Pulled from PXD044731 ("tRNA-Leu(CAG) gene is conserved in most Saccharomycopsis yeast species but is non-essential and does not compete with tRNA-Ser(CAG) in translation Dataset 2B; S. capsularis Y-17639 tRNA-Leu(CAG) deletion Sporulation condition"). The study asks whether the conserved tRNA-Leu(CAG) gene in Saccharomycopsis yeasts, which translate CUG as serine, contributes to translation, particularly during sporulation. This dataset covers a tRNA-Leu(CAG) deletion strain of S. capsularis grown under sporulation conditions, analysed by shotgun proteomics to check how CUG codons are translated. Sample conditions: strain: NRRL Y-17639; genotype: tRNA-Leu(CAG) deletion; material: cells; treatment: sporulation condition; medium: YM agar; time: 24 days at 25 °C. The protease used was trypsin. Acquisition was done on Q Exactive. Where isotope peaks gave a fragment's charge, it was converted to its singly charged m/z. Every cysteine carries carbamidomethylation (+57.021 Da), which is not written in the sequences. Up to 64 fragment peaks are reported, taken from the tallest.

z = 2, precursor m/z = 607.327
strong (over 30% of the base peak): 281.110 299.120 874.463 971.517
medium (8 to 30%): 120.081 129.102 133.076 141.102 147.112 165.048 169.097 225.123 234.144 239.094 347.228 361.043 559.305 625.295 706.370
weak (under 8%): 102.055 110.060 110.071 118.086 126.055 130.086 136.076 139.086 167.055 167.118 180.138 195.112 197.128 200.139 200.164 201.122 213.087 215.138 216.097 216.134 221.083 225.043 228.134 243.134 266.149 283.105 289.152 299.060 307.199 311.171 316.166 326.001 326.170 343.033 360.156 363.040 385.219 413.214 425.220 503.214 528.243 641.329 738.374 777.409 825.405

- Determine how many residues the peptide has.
  The peptide has 11 residues.

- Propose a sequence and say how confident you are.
  (ac)-SIPPAFPDISK
Confidence: 99%

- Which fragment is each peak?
  y1: 147.112
y2: 234.144
y3: 347.228
y5: 559.305
y6: 706.370
y7: 777.409
y8: 874.463
y9: 971.517
b2: 243.134
y1-H2O: 129.102
y1-NH3: 130.086
y2-H2O: 216.134
b2-H2O: 225.123
a1: 102.055
a2: 215.138
PA-CO internal: 141.102
PP-CO internal: 167.118
PA internal: 169.097
PP internal: 195.112
IS internal: 201.122
PD internal: 213.087
PPA internal: 266.149
PAF internal: 316.166
PDI internal: 326.170
FPD internal: 360.156
PPAF internal: 413.214
PAFPD internal: 528.243
PPAFPD internal: 625.295
PAFPDI internal: 641.329
immonium F: 120.081

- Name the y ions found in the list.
  y1, y2, y3, y5, y6, y7, y8 and y9.

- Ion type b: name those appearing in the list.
  b2.

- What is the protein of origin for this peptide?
  Porin (DASC09_000680, A0AAV5QEX3, Saccharomycopsis crataegensis), residues 2 to 12.

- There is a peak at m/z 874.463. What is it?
  The peak at m/z 874.463 is assigned to y8, which represents the last 8 residues (PAFPDISK), charge 1+.